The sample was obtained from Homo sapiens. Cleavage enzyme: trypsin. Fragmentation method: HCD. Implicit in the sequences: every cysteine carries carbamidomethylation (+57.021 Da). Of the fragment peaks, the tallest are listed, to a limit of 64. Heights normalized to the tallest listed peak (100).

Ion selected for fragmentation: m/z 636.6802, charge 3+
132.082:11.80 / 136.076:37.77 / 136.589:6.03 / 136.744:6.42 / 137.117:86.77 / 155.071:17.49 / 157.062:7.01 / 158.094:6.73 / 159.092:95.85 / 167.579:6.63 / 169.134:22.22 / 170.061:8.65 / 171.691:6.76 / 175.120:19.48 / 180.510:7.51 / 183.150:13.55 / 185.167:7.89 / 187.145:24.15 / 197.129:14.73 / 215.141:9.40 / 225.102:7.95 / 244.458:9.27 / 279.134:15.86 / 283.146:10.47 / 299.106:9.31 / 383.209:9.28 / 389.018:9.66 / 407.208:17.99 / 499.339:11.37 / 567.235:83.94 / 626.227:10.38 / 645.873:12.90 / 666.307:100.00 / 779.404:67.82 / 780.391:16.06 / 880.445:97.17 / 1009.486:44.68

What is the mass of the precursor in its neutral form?
Evaluating 3 × (m/z − 1.00728) gives 1907.019 Da.

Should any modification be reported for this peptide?
No, none.

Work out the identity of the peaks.
158.094 is y1-NH3; 159.092 is immonium W; 169.134 is int. PV-CO; 175.120 is y1; 187.145 is int. TI-CO; 197.129 is int. PV; 215.141 is int. TI; 383.209 is int. PVW; 407.208 is y3; 499.339 is b4-H2O; 567.235 is y4; 666.307 is y5; 779.404 is y6; 880.445 is y7; 1009.486 is y8

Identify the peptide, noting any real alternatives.
KFKLPVWETIVCTMR (99%)